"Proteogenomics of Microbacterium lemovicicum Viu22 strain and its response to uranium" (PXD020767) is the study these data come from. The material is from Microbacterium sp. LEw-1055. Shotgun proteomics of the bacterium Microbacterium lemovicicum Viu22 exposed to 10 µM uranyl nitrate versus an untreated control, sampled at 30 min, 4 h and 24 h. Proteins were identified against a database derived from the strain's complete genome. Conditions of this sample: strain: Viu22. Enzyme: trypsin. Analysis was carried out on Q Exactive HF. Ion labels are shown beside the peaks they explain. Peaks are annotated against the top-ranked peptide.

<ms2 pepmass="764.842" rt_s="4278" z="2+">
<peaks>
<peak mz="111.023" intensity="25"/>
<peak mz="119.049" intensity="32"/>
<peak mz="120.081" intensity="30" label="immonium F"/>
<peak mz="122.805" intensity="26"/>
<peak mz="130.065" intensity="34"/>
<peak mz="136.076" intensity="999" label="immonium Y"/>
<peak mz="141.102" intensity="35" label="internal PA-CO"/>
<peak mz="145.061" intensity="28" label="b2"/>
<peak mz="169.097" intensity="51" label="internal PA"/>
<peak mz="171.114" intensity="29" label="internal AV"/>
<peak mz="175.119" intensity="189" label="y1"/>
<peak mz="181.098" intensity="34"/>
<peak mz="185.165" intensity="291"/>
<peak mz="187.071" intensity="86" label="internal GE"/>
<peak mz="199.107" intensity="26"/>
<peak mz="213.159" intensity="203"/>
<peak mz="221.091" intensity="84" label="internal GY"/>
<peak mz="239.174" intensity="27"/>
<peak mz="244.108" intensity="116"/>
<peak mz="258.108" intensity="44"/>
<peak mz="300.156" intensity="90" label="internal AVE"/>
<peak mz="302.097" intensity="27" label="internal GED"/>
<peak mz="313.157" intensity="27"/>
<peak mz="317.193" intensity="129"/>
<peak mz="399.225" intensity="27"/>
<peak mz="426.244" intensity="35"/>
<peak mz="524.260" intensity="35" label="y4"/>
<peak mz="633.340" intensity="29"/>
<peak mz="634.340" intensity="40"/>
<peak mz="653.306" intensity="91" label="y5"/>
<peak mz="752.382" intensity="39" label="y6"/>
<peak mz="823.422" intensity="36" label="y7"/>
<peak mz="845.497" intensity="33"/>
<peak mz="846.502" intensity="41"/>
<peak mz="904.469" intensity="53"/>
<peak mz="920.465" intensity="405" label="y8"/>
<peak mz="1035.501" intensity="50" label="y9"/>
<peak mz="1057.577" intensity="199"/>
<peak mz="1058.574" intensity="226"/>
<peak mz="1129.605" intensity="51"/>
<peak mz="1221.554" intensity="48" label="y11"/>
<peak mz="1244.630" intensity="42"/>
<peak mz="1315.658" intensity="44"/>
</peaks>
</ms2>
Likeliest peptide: SGYGEDPAVEFAMR
Confidence in the match: very high, 99%
Formula: C66H97N17O23S
Monoisotopic mass: 1527.6664 Da
Residues the ladder does not order: S1-G2, G4-E5, F11-M13